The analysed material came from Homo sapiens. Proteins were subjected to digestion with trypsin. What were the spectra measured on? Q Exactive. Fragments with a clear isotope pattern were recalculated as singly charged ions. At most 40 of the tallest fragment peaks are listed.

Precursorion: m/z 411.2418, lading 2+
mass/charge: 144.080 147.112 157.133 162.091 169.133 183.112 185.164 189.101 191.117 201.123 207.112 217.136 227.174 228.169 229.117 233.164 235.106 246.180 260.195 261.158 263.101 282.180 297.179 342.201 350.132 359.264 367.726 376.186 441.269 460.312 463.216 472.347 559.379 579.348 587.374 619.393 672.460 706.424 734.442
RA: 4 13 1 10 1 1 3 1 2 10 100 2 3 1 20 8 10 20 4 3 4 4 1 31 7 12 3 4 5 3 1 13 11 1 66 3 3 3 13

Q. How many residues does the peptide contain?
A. Number of residues: 7.

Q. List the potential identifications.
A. SFDLLVK - confident

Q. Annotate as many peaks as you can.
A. a2 = 207.112 | y5 = 587.374 | int DLL = 342.201 | y2 = 246.180 | int DL = 229.117 | y6 = 734.442 | y4 = 472.347 | y1 = 147.112 | y3 = 359.264 | int DL-CO = 201.123 | b2 = 235.106 | b3 = 350.132 | int DLLV = 441.269 | int FDL = 376.186 | int FD = 263.101 | int LL = 227.174 | y6++ = 367.726 | b4 = 463.216 | y2-H2O = 228.169

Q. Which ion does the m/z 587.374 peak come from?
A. What appears at m/z 587.374 is y5, namely the last 5 residues (DLLVK), charge 1+.

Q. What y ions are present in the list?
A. y1, y2, y3, y4, y5 and y6.

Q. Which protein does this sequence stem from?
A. Calcyclin-binding protein (CACYBP, Q9HB71), residues 112 to 118.

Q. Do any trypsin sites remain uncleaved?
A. Zero.